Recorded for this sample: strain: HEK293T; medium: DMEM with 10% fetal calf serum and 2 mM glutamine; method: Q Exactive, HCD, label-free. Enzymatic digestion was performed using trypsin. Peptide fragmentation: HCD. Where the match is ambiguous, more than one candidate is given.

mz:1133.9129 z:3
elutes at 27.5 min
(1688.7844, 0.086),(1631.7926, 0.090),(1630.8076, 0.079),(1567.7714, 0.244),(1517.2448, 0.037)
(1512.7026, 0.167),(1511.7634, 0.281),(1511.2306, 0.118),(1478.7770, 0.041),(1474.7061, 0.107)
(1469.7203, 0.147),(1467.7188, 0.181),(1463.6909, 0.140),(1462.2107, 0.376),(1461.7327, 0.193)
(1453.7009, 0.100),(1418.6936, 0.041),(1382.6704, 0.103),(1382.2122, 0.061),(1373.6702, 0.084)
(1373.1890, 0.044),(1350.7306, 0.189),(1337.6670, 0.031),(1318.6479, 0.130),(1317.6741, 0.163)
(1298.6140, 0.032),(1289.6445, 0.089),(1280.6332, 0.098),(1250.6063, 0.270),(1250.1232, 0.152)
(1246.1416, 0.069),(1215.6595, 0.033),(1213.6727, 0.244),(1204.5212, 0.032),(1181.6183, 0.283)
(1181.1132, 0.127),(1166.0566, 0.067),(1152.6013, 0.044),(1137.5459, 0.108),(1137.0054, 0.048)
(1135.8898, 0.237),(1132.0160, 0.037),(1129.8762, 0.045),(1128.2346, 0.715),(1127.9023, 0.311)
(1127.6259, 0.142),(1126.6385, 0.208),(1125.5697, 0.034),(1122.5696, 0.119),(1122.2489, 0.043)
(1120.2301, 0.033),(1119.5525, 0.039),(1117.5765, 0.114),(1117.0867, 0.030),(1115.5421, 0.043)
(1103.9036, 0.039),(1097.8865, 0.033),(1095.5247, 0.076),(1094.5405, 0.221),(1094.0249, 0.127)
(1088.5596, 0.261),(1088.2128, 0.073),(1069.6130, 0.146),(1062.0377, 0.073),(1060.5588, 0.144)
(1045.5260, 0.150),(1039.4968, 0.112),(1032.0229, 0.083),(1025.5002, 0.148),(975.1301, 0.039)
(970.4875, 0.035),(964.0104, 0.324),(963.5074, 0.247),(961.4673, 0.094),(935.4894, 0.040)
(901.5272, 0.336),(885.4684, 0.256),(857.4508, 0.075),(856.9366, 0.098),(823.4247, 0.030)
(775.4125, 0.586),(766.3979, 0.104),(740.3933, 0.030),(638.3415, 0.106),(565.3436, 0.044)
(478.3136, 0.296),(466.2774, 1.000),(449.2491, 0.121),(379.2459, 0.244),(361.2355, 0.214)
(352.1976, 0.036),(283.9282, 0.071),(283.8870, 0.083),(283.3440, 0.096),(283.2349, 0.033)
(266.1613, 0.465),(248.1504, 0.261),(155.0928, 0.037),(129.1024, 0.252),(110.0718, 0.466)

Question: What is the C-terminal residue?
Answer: Arginine (R).

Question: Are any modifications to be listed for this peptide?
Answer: Yes, record carbamidomethylation on C5.

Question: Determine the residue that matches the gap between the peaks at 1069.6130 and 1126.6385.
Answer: The observed gap, 57.0255, agrees with the residue mass of glycine (G), 57.0215.

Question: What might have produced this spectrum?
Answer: HKLVC[Carbamidomethyl]QGSEGALGHGVGPHQHSGPAPPAAVPPPR
Est. probability: 0.99

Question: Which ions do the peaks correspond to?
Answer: Imm-H 110.0718; b2-H2O 248.1504; b2 266.1613; y3-NH3 352.1976; b3-H2O 361.2355; b3 379.2459; y4-NH3 449.2491; y4 466.2774; b4 478.3136; y5 565.3436; b5 638.3415; b6 766.3979; b7 823.4247; y17++ 856.9366; y18++ 885.4684; y9 901.5272; b19++ 961.4673; y20++ 963.5074; y20++ 13C 964.0104; b20++ 1025.5002; y21++ 1032.0229; b9 1039.4968; y32+++ 1045.5260; y22++ 1060.5588; y11 1069.6130; b21++ 1094.0249; y23++ 1117.0867; y12 1126.6385; precursor-H2O+++ 1127.9023; precursor-NH3+++ 1128.2346; b22++ 1137.5459; y24++ 1152.6013; b23++ 1166.0566; y25++ 1181.1132; y25++ 13C 1181.6183; y13 1213.6727; b25++ 1250.1232; b12 1280.6332; b26-H2O++ 1289.6445; b26++ 1298.6140; y28++ 1317.6741; b13 1337.6670; y14 1350.7306; y29-NH3++ 1373.1890; b28-H2O++ 1373.6702; b28++ 1382.6704; y30++ 1461.7327; b30++ 1467.7188; b14 1474.7061; y15 1478.7770; y31++ 1511.2306; y32++ 1567.7714; b16 1630.8076